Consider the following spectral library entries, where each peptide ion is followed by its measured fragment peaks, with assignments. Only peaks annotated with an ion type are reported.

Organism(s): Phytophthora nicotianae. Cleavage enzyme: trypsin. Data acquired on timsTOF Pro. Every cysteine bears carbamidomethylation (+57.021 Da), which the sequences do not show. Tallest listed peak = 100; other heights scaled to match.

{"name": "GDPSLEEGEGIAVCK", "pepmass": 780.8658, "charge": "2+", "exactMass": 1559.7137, "peaks": [[307.147, 5, "y2"], [339.132, 2, "b4-H2O"], [357.143, 1, "b4"], [406.215, 1, "y3"], [442.231, 3, "a5"], [470.228, 8, "b5"], [477.254, 8, "y4"], [599.269, 10, "b6"], [647.360, 8, "y6"], [728.315, 9, "b7"], [776.400, 4, "y7"], [833.422, 22, "y8"], [896.362, 1, "b9-H2O"], [914.378, 4, "b9"], [944.454, 2, "y9-H2O"], [962.460, 18, "y9"], [1084.487, 4, "b11"], [1091.506, 25, "y10"], [1137.527, 1, "b12-H2O"], [1204.594, 5, "y11"], [1254.577, 2, "b13"], [1291.625, 2, "y12"], [1370.671, 3, "y13-H2O"], [1388.676, 100, "y13"], [1560.723, 66, "parent"]]}
Assignment confidence: confident

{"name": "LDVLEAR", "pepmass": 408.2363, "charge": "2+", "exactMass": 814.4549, "peaks": [[229.122, 1, "b2"], [246.158, 3, "y2"], [328.184, 1, "b3"], [357.185, 1, "y3-H2O"], [375.202, 13, "y3"], [457.230, 1, "internal DVLE"], [471.261, 2, "y4-NH3"], [488.286, 35, "y4"], [587.352, 55, "y5"], [684.368, 8, "y6-H2O"], [702.381, 100, "y6"]]}
Assignment confidence: confident

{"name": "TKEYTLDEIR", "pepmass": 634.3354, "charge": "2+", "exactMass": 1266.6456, "peaks": [[341.186, 1, "b3-H2O"], [359.198, 3, "b3"], [532.274, 2, "y4"], [645.364, 5, "y5"], [746.407, 8, "y6"], [851.425, 1, "b7"], [909.469, 13, "y7"], [980.440, 2, "b8"], [1020.499, 2, "y8-H2O"], [1038.513, 22, "y8"], [1166.615, 4, "y9"], [1267.658, 100, "parent"]]}
Assignment confidence: confident